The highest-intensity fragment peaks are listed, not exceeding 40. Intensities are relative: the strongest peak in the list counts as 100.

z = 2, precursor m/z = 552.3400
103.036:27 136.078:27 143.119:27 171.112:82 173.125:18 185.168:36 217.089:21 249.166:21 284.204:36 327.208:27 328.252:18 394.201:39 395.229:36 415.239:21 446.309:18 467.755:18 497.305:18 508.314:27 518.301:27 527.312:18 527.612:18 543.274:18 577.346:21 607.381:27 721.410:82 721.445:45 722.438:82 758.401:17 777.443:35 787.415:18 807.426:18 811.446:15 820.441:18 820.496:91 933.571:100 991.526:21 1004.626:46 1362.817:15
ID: VALVNVLTFK
ID confidence: very high, 99%
Monoisotopic mass: 1102.6750 Da
Share of listed intensity explained: 43%
Bond coverage: 7 of 9
What each peak is: 933.571 = y8, 820.496 = y7, 171.112 = b2, 721.410 = y6, 1004.626 = y9, 395.229 = y3, 143.119 = a2, 508.314 = y4, 607.381 = y5, 497.305 = b5

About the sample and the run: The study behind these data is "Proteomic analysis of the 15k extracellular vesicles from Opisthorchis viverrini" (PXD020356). The material is from Opisthorchis viverrini. The study characterises the proteome of the larger extracellular vesicles (microvesicles pelleting at 15,000 g) released by the liver fluke Opisthorchis viverrini. Vesicles were split into surface-exposed peptides, luminal cargo and membrane-associated proteins, and each fraction was analysed by LC-MS/MS. The protein sample was treated with trypsin for digestion. Recorded on TripleTOF 6600.